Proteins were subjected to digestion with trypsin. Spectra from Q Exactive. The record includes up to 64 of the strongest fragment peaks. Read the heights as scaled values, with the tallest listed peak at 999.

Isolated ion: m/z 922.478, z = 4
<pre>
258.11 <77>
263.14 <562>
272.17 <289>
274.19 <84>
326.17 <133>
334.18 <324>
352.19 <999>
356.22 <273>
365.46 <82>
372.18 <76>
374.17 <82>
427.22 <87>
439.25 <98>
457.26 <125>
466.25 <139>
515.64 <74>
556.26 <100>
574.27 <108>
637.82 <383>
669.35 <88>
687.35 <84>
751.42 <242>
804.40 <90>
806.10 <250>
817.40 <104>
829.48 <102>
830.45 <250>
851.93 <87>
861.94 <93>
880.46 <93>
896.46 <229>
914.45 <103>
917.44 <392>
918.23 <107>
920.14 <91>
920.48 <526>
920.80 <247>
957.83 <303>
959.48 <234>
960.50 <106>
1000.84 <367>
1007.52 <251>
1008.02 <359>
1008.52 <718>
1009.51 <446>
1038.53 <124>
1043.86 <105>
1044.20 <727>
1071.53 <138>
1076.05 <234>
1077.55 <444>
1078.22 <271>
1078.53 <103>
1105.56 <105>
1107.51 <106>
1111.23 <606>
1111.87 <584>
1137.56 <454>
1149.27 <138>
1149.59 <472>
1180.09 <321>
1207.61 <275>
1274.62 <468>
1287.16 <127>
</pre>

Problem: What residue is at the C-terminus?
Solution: Residue: arginine (R).

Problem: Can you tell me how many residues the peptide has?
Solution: The peptide has 34 residues.

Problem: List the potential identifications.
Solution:
1. LEITTEELANTIHAHPTLSEIVHEGAEATLGHPR: 99%

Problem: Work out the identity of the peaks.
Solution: {"258.11": "EGA internal", "272.17": "y2", "356.22": "b3", "439.25": "b4-H2O", "457.26": "b4", "466.25": "y4", "637.82": "y12(2+)", "669.35": "b6-H2O", "687.35": "b6", "751.42": "y7", "851.93": "y16(2+)", "861.94": "y32(4+)", "880.46": "y8", "896.46": "y25(3+)", "918.23": "parent-NH3(4+)", "920.14": "y26(3+)", "957.83": "y27(3+)", "1000.84": "y28(3+)", "1007.52": "y19(2+)", "1008.02": "y19(2+) M+1", "1008.52": "y10", "1043.86": "y29(3+)", "1076.05": "y20(2+)", "1077.55": "y30(3+)", "1111.23": "y31(3+)", "1137.56": "y11", "1180.09": "y22(2+)", "1274.62": "y12", "1287.16": "y24(2+)"}